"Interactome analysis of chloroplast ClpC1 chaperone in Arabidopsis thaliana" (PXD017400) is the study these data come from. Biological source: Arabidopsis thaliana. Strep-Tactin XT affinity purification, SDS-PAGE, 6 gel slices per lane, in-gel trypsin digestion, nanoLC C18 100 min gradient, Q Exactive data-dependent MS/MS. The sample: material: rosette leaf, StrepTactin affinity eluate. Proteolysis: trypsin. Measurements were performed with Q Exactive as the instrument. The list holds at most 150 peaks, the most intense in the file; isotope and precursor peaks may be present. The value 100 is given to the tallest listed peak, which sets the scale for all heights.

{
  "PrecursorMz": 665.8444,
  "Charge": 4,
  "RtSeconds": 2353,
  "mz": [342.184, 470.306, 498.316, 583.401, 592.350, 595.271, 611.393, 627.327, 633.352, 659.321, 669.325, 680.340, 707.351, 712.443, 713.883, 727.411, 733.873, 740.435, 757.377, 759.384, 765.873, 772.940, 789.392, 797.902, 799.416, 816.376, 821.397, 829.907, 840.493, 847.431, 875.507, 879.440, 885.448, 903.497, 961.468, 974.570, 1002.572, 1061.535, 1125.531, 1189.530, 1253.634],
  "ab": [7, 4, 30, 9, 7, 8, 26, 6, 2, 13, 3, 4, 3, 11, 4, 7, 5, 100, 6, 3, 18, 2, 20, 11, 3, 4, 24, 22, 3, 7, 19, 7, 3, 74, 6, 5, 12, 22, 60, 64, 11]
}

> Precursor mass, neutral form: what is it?
Taking the proton mass 1.00728 off the m/z and then multiplying by 4 gives 2659.348 Da.

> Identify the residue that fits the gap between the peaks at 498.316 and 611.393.
The peaks are 113.077 apart, matching leucine or isoleucine (L/I) with residue mass 113.084.

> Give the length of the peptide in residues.
The peptide has 21 residues.

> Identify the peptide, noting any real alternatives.
RDILLEYVQNVKPEFM[+15.9949]EM[+15.9949]FVK
Match probability: 99%
Alternatives: none

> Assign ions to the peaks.
b6 at 740.435, b7 at 903.497, y9 at 1189.530, y9-64 at 1125.531, b4 at 498.316, b5 at 611.393, y13-17(2+) at 821.397, y13(2+) at 829.907, a7 at 875.507, y12(2+) at 765.873, y10(2+) at 659.321, b8 at 1002.572, y10-64 at 1253.634, y13-64(2+) at 797.902, a6 at 712.443, a5 at 583.401, y9(2+) at 595.271, y14(2+) at 879.440, b12-18(2+) at 727.411, y12-17(2+) at 757.377, y12-64(2+) at 733.873, a8 at 974.570, y6 at 816.376, y5 at 669.325, y18(3+) at 759.384